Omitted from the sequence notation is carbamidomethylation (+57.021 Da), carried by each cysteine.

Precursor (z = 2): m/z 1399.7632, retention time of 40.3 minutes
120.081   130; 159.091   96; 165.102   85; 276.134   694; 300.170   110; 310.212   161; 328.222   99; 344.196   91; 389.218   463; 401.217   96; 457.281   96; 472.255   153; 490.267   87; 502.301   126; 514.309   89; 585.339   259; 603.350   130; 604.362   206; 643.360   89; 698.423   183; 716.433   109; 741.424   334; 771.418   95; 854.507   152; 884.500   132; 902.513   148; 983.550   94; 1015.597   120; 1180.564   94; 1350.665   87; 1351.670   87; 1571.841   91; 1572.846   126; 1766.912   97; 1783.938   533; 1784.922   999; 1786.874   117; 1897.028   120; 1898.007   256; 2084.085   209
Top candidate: FQILTLWLPDSLTTWEIHGLSLSK (99%)
PTMs: none
Chemical formula: C133H204N30O36
Theoretical neutral mass: 2797.5055 Da
Intensity explained: 55%
Bonds covered: 12 of 23
Measured neutral mass: 2797.512 Da
Residues whose order the peaks leave open: F1-Q2, P9-D10, S11-W15, G19-K24
Ions assigned: 604.362 = y6, 741.424 = y7, 854.507 = y8, 983.550 = y9, 1571.841 = y14, 276.134 = b2, 389.218 = b3, 502.301 = b4, 603.350 = b5, 716.433 = b6, 902.513 = b7, 1015.597 = b8, 585.339 = b5-18, 698.423 = b6-18, 884.500 = b7-18, 300.170 = internal LW, 310.212 = internal ILT-18, 328.222 = internal ILT, 401.217 = internal TLW, 120.081 = Imm-F, 159.091 = Imm-W, 1572.846 = y14 13C

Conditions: This sample is of Homo sapiens origin. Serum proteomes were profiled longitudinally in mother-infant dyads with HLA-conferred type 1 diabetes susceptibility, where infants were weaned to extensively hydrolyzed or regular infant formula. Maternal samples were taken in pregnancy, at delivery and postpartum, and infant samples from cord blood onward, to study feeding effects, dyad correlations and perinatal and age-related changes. Protease used: trypsin. Peptides were fragmented with HCD and the spectra were recorded on Q Exactive HF.